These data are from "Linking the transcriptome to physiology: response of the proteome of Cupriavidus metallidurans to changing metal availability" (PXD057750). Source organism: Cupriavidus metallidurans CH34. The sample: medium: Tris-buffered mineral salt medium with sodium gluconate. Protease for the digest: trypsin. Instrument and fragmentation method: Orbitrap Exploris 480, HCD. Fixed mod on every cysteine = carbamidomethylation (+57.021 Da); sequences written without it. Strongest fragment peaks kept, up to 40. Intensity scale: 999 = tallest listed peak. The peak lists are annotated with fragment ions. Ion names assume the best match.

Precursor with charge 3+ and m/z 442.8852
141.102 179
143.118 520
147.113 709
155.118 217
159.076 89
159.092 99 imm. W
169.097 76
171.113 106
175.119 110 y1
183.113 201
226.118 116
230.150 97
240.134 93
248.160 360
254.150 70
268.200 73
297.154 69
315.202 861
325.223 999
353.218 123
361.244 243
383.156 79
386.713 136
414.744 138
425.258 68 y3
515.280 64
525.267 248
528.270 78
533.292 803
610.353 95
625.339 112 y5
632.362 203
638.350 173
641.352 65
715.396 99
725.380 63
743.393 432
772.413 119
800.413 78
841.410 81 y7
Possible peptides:
1. LWDASEAEHIR (90%)
Modified residues: none
Monoisotopic mass: 1325.6364 Da
Error: -2.0 ppm
Share of listed intensity explained: 5%
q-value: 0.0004
Protein match: Luciferase-like monooxygenase (Rmet_5936, Q1LAN1)
Residues: 269-279
Organism: Cupriavidus metallidurans
Measured neutral mass: 1325.634 Da
Residues whose order the peaks leave open: L1-A4, S5-E6, A7-E8, H9-I10